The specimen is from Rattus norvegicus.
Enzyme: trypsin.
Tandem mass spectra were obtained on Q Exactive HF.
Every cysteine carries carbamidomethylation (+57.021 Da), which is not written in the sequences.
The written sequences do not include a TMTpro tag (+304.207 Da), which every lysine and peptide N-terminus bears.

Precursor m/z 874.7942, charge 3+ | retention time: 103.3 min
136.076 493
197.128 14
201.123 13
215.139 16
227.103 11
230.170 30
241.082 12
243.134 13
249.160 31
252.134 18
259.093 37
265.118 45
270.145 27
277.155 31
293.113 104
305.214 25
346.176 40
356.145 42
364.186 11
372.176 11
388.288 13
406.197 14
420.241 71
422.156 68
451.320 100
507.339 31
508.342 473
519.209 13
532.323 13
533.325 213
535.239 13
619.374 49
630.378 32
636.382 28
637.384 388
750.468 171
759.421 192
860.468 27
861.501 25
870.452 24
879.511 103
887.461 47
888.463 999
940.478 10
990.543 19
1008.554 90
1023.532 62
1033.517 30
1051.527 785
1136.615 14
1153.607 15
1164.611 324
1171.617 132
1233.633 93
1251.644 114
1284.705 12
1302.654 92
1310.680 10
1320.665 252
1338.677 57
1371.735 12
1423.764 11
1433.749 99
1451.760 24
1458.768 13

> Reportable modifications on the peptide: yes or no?
No.

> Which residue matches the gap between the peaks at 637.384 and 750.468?
Delta = 113.084; match: leucine or isoleucine (L/I) (residue mass 113.084).

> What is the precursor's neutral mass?
That works out to 2621.361 Da: (m/z − 1.00728) × 3.

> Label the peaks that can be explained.
136.076: Imm-Y
201.123: int. LS
215.139: int. EI-CO
227.103: int. PE
241.082: int. EE-H2O
243.134: int. EI
249.160: int. YL-CO
259.093: int. EE
265.118: int. EY-CO
277.155: int. YL
293.113: int. EY
305.214: intact tag
346.176: int. YLS-H2O
356.145: int. PEE
364.186: int. YLS
372.176: int. EEI
406.197: int. EYL
420.241: b_1
422.156: int. EEY
451.320: y_1
508.342: y_2
519.209: int. PEEY
533.325: b_2
535.239: int. EEYL
619.374: y_3-H2O
630.378: b_3
637.384: y_3
750.468: y_4
759.421: b_4
860.468: a_5
861.501: y_5-H2O
870.452: b_5-H2O
879.511: y_5
888.463: b_5
990.543: y_6-H2O
1008.554: y_6
1023.532: a_6
1033.517: b_6-H2O
1051.527: b_6
1136.615: a_7
1153.607: y_7-H2O
1164.611: b_7
1171.617: y_7
1233.633: b_8-H2O
1251.644: b_8
1284.705: y_8
1310.680: a_9
1320.665: b_9-H2O
1338.677: b_9
1371.735: y_9
1423.764: a_10
1433.749: b_10-H2O
1451.760: b_10
1458.768: y_10

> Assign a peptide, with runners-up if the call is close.
  DLPEEYLSSIYEEIEGK - near certain, 99%

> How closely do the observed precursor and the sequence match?
The error is -0.1 ppm relative to the theoretical m/z of 874.7943.

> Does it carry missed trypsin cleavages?
Missed sites: 0.